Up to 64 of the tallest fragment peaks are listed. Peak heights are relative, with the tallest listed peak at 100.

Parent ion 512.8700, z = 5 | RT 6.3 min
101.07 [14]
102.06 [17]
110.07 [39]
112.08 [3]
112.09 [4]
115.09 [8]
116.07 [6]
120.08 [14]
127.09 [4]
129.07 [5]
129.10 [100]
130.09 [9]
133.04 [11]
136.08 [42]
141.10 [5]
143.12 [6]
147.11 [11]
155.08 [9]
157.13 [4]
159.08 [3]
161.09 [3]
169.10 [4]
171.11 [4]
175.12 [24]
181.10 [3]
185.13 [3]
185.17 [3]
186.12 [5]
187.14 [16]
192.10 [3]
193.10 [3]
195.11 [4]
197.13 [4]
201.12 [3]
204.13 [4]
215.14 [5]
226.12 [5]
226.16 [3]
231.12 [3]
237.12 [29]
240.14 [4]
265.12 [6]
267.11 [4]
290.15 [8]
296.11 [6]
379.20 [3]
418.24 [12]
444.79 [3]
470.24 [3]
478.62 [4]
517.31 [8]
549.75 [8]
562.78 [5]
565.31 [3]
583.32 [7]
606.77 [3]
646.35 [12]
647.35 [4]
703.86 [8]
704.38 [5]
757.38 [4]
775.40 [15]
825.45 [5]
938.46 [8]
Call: KKLTGIKHELQ(+0.98)ANC(+57.02)YEEVKDR [75%] / KKLTGIKHELQAN(+0.98)C(+57.02)YEEVKDR [15%] / KKLTGIKHELQANC(+57.02)YEEVKDR via the M+1 peak [10%]
From protein: Cofilin-1 (CFL1, P23528)
Residues: 126-146
Taxon: Homo sapiens
Precursor neutral mass: 2559.314 Da
Assigned peaks (best match): 175.12 -> y1; 290.15 -> y2; 418.24 -> y3; 517.31 -> y4; 646.35 -> y5; 775.40 -> y6; 938.46 -> y7; 549.75 -> y8++; 606.77 -> y9++; 129.10 -> b2++; 757.38 -> y6-H2O; 379.20 -> y6-H2O++; 444.79 -> b8-H2O++; 143.12 -> internal-GI-CO; 159.08 -> internal-TG; 171.11 -> internal-GI; 187.14 -> internal-LT-CO; 197.13 -> internal-LT-H2O; 215.14 -> internal-LT; 267.11 -> internal-HE; 102.06 -> imm. E; 110.07 -> imm. H; 112.09 -> imm. R-NH3; 133.04 -> imm. C(cam); 136.08 -> imm. Y

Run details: Taxonomy: Homo sapiens. Sample details: material: peripheral blood mononuclear cells; treatment: untreated control; extract: cytoplasmic proteins; method: LC-MS/MS, Q Exactive. Digestion was done with trypsin. Tandem mass spectra were obtained by HCD.